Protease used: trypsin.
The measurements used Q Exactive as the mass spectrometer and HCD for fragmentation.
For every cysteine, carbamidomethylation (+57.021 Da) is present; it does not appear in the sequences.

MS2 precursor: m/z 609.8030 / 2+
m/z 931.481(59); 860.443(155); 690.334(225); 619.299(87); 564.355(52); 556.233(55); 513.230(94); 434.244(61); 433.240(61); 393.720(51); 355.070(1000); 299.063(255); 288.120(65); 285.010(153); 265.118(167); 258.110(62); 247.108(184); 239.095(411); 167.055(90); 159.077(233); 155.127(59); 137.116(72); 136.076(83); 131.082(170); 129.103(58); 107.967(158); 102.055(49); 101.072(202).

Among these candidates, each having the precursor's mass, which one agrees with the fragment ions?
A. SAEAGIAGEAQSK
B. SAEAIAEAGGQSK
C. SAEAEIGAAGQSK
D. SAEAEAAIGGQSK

A, sequence SAEAGIAGEAQSK. How many b and y ions match? 7 for A, 4 for B, 4 for C and 4 for D.

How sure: near certain, 99%
Assignments:
159.077  b2
690.334  y7
101.072  imm. Q
131.082  a2
860.443  y9
619.299  y6
288.120  b3
433.240  y4
931.481  y10
129.103  y1-H2O
102.055  imm. E